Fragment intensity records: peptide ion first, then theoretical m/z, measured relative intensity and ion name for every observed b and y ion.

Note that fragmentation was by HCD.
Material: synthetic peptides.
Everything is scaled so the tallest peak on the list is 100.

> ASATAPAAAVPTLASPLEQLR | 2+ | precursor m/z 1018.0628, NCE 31
- (159.076, 1%) [b2]
- (175.119, 2%) [y1]
- (230.114, 1%) [b3]
- (288.203, 1%) [y2]
- (331.161, 6%) [b4]
- (402.198, 7%) [b5]
- (416.262, 2%) [y3]
- (499.251, 1%) [b6]
- (564.325, 2%) [y10 2+]
- (570.288, 3%) [b7]
- (612.851, 1%) [y11 2+]
- (641.325, 4%) [b8]
- (662.385, 1%) [y12 2+]
- (712.362, 5%) [b9]
- (755.441, 6%) [y6]
- (811.431, 3%) [b10]
- (817.467, 3%) [y16 2+]
- (842.473, 7%) [y7]
- (913.510, 6%) [y8]
- (1009.531, 1%) [b12]
- (1026.594, 2%) [y9]
- (1127.642, 2%) [y10]
- (1224.695, 100%) [y11]
- (1323.763, 15%) [y12]
- (1394.800, 14%) [y13]
- (1465.837, 5%) [y14]
- (1536.874, 2%) [y15]
- (1633.927, 23%) [y16]
- (1704.964, 1%) [y17]

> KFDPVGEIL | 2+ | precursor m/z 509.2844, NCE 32
- (132.102, 55%) [y1]
- (245.186, 25%) [y2]
- (276.171, 2%) [b2]
- (294.163, 1%) [b5 2+]
- (322.674, 1%) [b6 2+]
- (387.195, 2%) [b7 2+]
- (391.198, 24%) [b3]
- (488.250, 5%) [b4]
- (587.319, 20%) [b5]
- (627.371, 2%) [y6]
- (644.340, 17%) [b6]
- (773.383, 100%) [b7]
- (886.467, 26%) [b8]

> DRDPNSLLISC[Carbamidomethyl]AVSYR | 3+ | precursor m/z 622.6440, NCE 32
- (175.119, 10%) [y1]
- (272.135, 1%) [b2]
- (338.182, 7%) [y2]
- (343.149, 11%) [b6 2+]
- (378.179, 5%) [y6 2+]
- (387.162, 5%) [b3]
- (399.691, 11%) [b7 2+]
- (421.695, 3%) [y7 2+]
- (425.214, 23%) [y3]
- (456.233, 10%) [b8 2+]
- (512.775, 3%) [b9 2+]
- (524.283, 23%) [y4]
- (556.291, 1%) [b10 2+]
- (595.320, 34%) [y5]
- (598.258, 6%) [b5]
- (685.290, 36%) [b6]
- (755.350, 33%) [y6]
- (798.374, 57%) [b7]
- (842.383, 100%) [y7]
- (911.458, 64%) [b8]
- (955.467, 45%) [y8]
- (1024.542, 8%) [b9]
- (1068.551, 16%) [y9]
- (1111.574, 3%) [b10]
- (1181.635, 1%) [y10]

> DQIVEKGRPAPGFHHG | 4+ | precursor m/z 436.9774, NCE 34
- (175.582, 2%) [y3 2+]
- (213.098, 100%) [y2]
- (244.093, 56%) [b2]
- (249.116, 8%) [y4 2+]
- (326.154, 20%) [y6 2+]
- (350.157, 19%) [y3]
- (357.177, 10%) [b3]
- (387.541, 9%) [y11 3+]
- (410.198, 5%) [y8 2+]
- (430.555, 8%) [y12 3+]
- (463.578, 40%) [y13 3+]
- (463.756, 3%) [b8 2+]
- (497.226, 6%) [y4]
- (501.272, 25%) [y14 3+]
- (516.760, 36%) [y10 2+]
- (547.801, 11%) [b10 2+]
- (554.247, 18%) [y5]
- (580.807, 41%) [y11 2+]
- (645.329, 70%) [y12 2+]
- (651.300, 20%) [y6]
- (694.863, 19%) [y13 2+]
- (819.390, 5%) [y8]

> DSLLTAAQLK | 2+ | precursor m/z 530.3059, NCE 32
- (147.113, 4%) [y1]
- (203.066, 17%) [b2]
- (260.197, 8%) [y2]
- (316.150, 29%) [b3]
- (372.734, 1%) [y7 2+]
- (388.255, 6%) [y3]
- (429.234, 4%) [b4]
- (459.293, 15%) [y4]
- (530.330, 45%) [y5]
- (601.319, 1%) [b6]
- (631.377, 100%) [y6]
- (672.356, 1%) [b7]
- (744.461, 57%) [y7]
- (857.545, 8%) [y8]
- (944.578, 1%) [y9]

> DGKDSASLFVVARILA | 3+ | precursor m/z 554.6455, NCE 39
- (203.139, 6%) [y2]
- (301.151, 4%) [b3]
- (316.223, 2%) [y3]
- (321.719, 2%) [y6 2+]
- (387.685, 1%) [b8 2+]
- (416.178, 10%) [b4]
- (472.324, 11%) [y4]
- (503.210, 4%) [b5]
- (543.361, 51%) [y5]
- (574.247, 8%) [b6]
- (642.430, 100%) [y6]
- (661.279, 18%) [b7]
- (673.857, 9%) [b13 2+]
- (741.498, 60%) [y7]
- (774.363, 30%) [b8]
- (888.567, 20%) [y8]
- (921.431, 11%) [b9]
- (1020.500, 2%) [b10]

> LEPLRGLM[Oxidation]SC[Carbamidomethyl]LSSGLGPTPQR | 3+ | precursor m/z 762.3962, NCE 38
- (175.119, 45%) [y1]
- (243.134, 40%) [b2]
- (299.669, 7%) [y5 2+]
- (400.230, 49%) [y3]
- (501.278, 7%) [y4]
- (598.331, 49%) [y5]
- (609.372, 4%) [b5]
- (655.352, 100%) [y6]
- (666.393, 4%) [b6]
- (768.436, 20%) [y7]
- (825.458, 33%) [y8]
- (912.490, 33%) [y9]
- (926.513, 5%) [b8]
- (999.522, 48%) [y10]
- (1013.545, 7%) [b9]
- (1022.027, 11%) [y19 2+]
- (1112.606, 11%) [y11]
- (1173.575, 4%) [b10]
- (1272.636, 4%) [y12]

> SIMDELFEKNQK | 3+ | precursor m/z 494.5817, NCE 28
- (147.113, 2%) [y1]
- (201.123, 13%) [b2]
- (275.171, 1%) [y2]
- (323.680, 1%) [y5 2+]
- (332.164, 1%) [b3]
- (389.214, 3%) [y3]
- (397.214, 1%) [y6 2+]
- (447.191, 1%) [b4]
- (453.756, 3%) [y7 2+]
- (517.309, 3%) [y4]
- (518.277, 9%) [y8 2+]
- (575.791, 16%) [y9 2+]
- (641.311, 100%) [y10 2+]
- (646.352, 5%) [y5]
- (689.317, 1%) [b6]
- (697.853, 2%) [y11 2+]
- (793.420, 9%) [y6]
- (906.504, 3%) [y7]
- (1035.547, 1%) [y8]
- (1150.574, 2%) [y9]